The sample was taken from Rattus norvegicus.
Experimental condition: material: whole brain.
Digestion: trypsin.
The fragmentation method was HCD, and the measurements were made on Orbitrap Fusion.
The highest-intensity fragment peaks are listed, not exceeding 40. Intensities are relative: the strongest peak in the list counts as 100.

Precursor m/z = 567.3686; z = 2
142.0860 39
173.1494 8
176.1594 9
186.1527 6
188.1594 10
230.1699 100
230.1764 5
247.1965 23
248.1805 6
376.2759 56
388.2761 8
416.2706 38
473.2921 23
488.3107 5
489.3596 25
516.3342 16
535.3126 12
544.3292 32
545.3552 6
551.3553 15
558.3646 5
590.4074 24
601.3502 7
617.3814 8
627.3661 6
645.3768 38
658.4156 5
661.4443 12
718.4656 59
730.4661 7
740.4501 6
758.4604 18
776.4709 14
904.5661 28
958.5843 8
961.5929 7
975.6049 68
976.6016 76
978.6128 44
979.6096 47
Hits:
* [TMT6plex]-GSVATLK[TMT6plex] (confidence 95%)
Modifications: a TMT 6/10/11-plex tag on the N-terminus and a TMT 6/10/11-plex tag on K7
Chemical formula: C45[13C]8H94N10[15N]2O14
Theoretical neutral mass: 1132.7222 Da
Precursor error: +0.4 ppm
Matched intensity: 40%
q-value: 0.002
Protein: Spen family transcriptional repressor (Spen, F1M816)
Position in protein: 2772-2778
Precursor neutral mass: 1132.723 Da
Stretches of unproven order: G1-V3
Fragment ions: 230.1699 (tag ion), 376.2759 (y_1), 473.2921 (b_3), 489.3596 (y_2), 516.3342 (a_4), 544.3292 (b_4), 558.3646 (precursor-H2O^2), 590.4074 (y_3), 617.3814 (a_5), 627.3661 (b_5-H2O), 645.3768 (b_5), 661.4443 (y_4), 730.4661 (a_6), 740.4501 (b_6-H2O), 758.4604 (b_6)